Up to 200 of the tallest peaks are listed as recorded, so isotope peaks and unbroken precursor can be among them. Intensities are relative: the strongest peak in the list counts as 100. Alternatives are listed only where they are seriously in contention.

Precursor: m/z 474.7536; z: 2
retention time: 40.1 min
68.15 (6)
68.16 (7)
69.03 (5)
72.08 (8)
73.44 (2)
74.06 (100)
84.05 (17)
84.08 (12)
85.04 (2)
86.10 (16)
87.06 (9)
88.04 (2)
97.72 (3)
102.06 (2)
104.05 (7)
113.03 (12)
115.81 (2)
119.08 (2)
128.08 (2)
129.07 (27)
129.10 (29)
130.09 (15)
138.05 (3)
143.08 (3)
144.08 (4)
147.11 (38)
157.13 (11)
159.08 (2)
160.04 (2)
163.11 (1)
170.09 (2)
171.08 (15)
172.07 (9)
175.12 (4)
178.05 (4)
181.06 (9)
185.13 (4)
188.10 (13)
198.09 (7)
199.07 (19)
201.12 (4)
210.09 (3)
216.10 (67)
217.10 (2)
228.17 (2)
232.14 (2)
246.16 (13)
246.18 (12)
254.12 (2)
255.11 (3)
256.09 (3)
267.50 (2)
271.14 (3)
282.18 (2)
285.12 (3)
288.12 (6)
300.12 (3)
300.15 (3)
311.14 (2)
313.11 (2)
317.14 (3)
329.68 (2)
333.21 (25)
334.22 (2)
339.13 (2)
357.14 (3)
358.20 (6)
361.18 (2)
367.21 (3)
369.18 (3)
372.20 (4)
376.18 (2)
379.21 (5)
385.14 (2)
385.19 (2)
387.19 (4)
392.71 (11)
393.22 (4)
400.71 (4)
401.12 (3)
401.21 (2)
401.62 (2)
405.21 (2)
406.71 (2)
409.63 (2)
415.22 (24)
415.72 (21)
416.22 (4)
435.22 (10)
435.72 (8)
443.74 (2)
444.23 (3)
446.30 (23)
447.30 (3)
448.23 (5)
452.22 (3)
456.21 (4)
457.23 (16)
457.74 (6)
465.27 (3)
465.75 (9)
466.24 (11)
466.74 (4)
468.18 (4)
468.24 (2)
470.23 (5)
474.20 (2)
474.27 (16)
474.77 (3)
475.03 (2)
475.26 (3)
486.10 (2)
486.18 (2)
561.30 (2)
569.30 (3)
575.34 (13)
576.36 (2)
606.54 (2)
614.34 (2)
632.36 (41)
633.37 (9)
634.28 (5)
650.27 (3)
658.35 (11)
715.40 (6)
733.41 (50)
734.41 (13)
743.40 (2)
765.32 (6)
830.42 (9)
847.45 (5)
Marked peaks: 147.11: y1; 246.18: y2; 333.21: y3; 446.30: y4; 575.34: y5; 632.36: y6; 733.41: y7; 367.21: y7++; 847.45: y8; 216.10: b2; 317.14: b3; 129.10: y1-H2O; 130.09: y1-NH3; 228.17: y2-H2O; 715.40: y7-H2O; 358.20: y7-H2O++; 830.42: y8-NH3; 415.22: y8-H2O++; 415.72: y8-NH3++; 198.09: b2-H2O; 199.07: b2-NH3; 300.12: b3-NH3; 357.14: b4-NH3; 486.18: b5-NH3; 74.06: a1; 188.10: a2; 465.75: precursor-H2O++; 466.24: precursor-NH3++; 159.08: internal TG; 201.12: internal LS; 288.12: internal TGE; 300.15: internal GEL; 387.19: internal GELS; 401.21: internal TGEL; 72.08: imm(V); 84.05: imm(E-H2O); 84.08: imm(K-NH3); 86.10: imm(L/I); 87.06: imm(N); 102.06: imm(E); 217.10: b2 isotope; 334.22: y3 isotope; 416.22: y8-NH3++ isotope; 447.30: y4 isotope; 633.37: y6 isotope; 734.41: y7 isotope
Candidate sequences:
1. TNTGELSVK: firm
Modified residues: none
Chemical formula: C39H69N11O16
Monoisotopic mass: 947.4924 Da
Mass error: +0.3 ppm
Backbone bonds with an ion: 8 of 8
Observed mass: 947.493 Da

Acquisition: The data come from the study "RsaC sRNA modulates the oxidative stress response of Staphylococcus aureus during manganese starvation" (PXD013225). organism=Staphylococcus aureus. Sample conditions: material: cytoplasmic proteins; method: label-free nanoLC-MS/MS. enzyme=trypsin.